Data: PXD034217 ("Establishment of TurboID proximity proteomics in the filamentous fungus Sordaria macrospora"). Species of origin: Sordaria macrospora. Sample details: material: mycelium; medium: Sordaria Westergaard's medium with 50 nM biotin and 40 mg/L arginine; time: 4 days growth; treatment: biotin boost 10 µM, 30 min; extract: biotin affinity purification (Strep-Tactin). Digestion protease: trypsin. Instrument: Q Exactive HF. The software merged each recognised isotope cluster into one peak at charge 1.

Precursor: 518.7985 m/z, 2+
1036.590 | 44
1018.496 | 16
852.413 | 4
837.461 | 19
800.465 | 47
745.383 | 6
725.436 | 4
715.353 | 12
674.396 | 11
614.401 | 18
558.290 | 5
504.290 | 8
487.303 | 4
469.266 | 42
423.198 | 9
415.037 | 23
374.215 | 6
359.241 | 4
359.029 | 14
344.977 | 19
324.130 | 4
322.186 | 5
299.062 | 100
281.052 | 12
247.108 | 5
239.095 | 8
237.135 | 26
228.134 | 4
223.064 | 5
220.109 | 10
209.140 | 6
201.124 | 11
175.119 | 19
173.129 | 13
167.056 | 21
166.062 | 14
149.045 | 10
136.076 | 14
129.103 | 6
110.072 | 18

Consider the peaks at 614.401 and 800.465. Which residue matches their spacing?
With a residue mass of 186.064, glutamate (E) with carbamidomethylation matches the gap of 186.064.

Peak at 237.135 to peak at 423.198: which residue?
The observed gap, 186.063, agrees with the residue mass of glutamate (E) with carbamidomethylation, 186.064.

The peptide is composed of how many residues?
It contains 8 residues.

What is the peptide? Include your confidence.
VHE(+57.02)LNVIR, probability 0.90

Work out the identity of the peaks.
imm H 110.07
y1 175.12
a2 209.14
b2 237.14
b3 423.20
y7++ 469.27
y5 614.40
y6 800.47
precursor 1036.59

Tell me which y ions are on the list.
y1, y5, y6 and y7.

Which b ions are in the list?
b2 and b3.

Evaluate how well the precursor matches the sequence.
The theoretical value, m/z 518.7985, yields a relative error of -0.1 ppm.

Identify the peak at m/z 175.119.
The peak at m/z 175.119 belongs to y1, i.e. the last residue (R), charge 1+.